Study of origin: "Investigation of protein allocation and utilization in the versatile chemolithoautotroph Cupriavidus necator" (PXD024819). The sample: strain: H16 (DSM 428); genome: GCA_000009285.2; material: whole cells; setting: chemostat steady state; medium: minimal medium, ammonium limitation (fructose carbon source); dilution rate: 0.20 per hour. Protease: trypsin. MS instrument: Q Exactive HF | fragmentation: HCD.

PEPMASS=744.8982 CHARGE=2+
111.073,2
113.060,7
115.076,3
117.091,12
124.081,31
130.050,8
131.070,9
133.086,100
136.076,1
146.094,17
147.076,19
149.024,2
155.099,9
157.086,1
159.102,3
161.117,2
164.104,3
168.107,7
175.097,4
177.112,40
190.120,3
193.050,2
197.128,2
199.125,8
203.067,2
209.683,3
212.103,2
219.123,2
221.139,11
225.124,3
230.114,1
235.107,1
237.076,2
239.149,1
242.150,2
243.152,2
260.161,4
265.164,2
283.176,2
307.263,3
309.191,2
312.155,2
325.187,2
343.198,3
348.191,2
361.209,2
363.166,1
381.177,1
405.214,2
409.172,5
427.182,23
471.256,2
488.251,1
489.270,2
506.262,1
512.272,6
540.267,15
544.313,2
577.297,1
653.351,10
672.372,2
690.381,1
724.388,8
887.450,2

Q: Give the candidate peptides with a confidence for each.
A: (pyro)-QISDLLAYLQTLQ (99%)

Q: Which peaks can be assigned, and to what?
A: [(147.076, "y1"), (260.161, "y2"), (361.209, "y3"), (489.270, "y4"), (225.124, "b2"), (312.155, "b3"), (427.182, "b4"), (540.267, "b5"), (653.351, "b6"), (724.388, "b7"), (887.450, "b8"), (130.050, "y1-NH3"), (242.150, "y2-H2O"), (343.198, "y3-H2O"), (471.256, "y4-H2O"), (409.172, "b4-H2O"), (197.128, "a2"), (512.272, "a5"), (348.191, "internal LAY"), (405.214, "internal YLQ"), (506.262, "internal YLQT"), (136.076, "immonium Y")]

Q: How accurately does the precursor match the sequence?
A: m/z (calc) = 744.9009; error = -3.6 ppm.